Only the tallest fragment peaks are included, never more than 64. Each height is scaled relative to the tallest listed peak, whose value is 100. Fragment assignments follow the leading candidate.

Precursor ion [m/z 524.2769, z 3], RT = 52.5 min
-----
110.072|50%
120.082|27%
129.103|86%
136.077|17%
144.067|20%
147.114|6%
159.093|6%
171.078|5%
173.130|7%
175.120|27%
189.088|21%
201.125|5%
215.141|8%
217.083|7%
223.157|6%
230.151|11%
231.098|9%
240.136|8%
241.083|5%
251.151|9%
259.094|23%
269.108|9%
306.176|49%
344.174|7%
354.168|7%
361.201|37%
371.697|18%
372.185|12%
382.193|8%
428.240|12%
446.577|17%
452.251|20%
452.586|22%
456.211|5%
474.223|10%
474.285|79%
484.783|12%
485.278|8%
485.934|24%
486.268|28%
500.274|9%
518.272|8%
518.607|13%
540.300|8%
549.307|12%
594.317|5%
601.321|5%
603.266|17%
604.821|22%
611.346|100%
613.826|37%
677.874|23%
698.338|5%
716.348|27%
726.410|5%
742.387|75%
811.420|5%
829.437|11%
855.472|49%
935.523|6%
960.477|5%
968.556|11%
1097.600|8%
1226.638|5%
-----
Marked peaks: 175.120 is y1 +R; 361.201 is y2 +W; 474.285 is y3 +L; 611.346 is y4 +H; 306.176 is y4^2+; 742.387 is y5 +M; 371.697 is y5^2+; 855.472 is y6 +L; 428.240 is y6^2+; 968.556 is y7 +I; 484.783 is y7^2+; 1097.600 is y8 +E; 549.307 is y8^2+; 1226.638 is y9 +E; 613.826 is y9^2+; 677.874 is y10^2+ +K; 452.251 is y10^3+; 485.934 is y11^3+ +T; 217.083 is b2 +DT; 474.223 is b4 +KE; 603.266 is b5 +E; 716.348 is b6 +I; 829.437 is b7 +L; 960.477 is b8 +M; 344.174 is y2-NH3; 594.317 is y4-NH3; 540.300 is y8-H2O^2+; 604.821 is y9-H2O^2+; 456.211 is b4-H2O; 698.338 is b6-H2O; 811.420 is b7-H2O; 189.088 is a2; 518.272 is prec-H2O^3+; 223.157 is int(HL-CO); 230.151 is int(TK); 231.098 is int(EE-CO); 241.083 is int(EE-H2O); 251.151 is int(HL); 259.094 is int(EE); 269.108 is int(MH); 382.193 is int(LMH); 500.274 is int(KEEI); 110.072 is imm(H); 159.093 is imm(W); 452.586 is y10^3+ isotope; 486.268 is y11^3+ isotope; 518.607 is prec-H2O^3+ isotope
Interpretation: DTKEEILMHLWR - 0.99
Elemental formula: C70H111N19O20S
Precursor error: +7.3 ppm
Protein: Beta-Ala-His dipeptidase (CNDP1, Q96KN2)
Protein positions: 332-343
Protein's organism: Homo sapiens
Neutral mass: 1569.809 Da
Residues whose order the peaks leave open: none

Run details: The biological material was derived from Homo sapiens. Which fragmentation method? HCD.